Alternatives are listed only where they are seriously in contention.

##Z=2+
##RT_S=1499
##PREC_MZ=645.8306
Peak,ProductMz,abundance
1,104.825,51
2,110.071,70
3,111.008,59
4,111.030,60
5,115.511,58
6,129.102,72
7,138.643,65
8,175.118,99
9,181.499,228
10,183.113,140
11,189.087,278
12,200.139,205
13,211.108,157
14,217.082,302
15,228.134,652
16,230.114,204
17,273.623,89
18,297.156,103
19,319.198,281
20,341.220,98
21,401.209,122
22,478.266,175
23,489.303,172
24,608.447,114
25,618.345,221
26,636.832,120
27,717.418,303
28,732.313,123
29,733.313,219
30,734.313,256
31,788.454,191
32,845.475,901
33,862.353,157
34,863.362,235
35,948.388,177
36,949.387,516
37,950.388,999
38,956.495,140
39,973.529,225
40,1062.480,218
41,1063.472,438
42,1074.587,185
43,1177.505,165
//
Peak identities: 319.198: y3, 489.303: y5, 618.345: y6, 717.418: y7, 788.454: y8, 845.475: y9, 973.529: y10, 1074.587: y11, 217.082: b2, 129.102: y1-H2O, 200.139: y2-H2O, 956.495: y10-NH3, 478.266: y10-H2O(2+), 189.087: a2, 636.832: precursor-H2O(2+), 228.134: int(GAV)
Ranking:
1. SETQGAVEAVTAK	0.99
Molecular formula: C53H91N15O22; Monoisotopic mass: 1289.6463 Da; Precursor mass error: +0.3 ppm; Share of listed intensity explained: 46%; Bonds covered: 8 of 12; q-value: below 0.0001; Neutral mass: 1289.647 Da

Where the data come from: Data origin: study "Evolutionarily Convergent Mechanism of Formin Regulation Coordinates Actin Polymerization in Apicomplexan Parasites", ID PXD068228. The sample is from Toxoplasma gondii ME49. Experimental condition: strain: ME49; extract: in-gel tryptic digest. The digest was prepared with trypsin. Data acquired on Orbitrap Eclipse.